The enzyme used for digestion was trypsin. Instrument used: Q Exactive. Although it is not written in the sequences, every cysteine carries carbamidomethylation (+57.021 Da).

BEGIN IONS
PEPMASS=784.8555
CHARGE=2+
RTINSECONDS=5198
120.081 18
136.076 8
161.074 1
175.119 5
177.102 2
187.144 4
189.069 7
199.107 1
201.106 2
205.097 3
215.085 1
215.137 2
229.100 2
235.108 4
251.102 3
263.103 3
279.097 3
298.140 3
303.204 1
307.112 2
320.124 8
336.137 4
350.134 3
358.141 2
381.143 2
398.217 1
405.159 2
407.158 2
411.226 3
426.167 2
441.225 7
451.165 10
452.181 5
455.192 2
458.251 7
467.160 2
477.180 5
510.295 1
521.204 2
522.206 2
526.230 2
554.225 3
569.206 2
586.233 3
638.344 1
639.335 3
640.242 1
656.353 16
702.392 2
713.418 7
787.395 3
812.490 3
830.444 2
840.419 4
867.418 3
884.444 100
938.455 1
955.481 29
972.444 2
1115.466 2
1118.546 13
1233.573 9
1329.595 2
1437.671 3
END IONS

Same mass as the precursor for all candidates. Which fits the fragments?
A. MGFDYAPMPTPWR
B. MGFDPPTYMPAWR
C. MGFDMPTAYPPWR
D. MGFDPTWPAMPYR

Choice A, MGFDYAPMPTPWR.

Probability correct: 0.99
Interpreted peaks: 884.444 is y7, 955.481 is y8, 120.081 is imm F, 656.353 is y5, 1118.546 is y9, 451.165 is b4, 1233.573 is y10, 320.124 is GFD internal, 136.076 is imm Y, 189.069 is b2, 458.251 is y3, 441.225 is y3-NH3, 175.119 is y1, 235.108 is YA internal, 336.137 is b3, 263.103 is FD internal, 350.134 is DYA internal, 867.418 is y7-NH3, 787.395 is y6, 279.097 is DY internal, 205.097 is GF internal, 1437.671 is y12, 251.102 is DY-CO internal, 177.102 is GF-CO internal, 201.106 is PM-CO internal, 426.167 is FDY internal, 229.100 is PM internal, 638.344 is y5-H2O, 199.107 is PT internal, 938.455 is y8-NH3, 161.074 is a2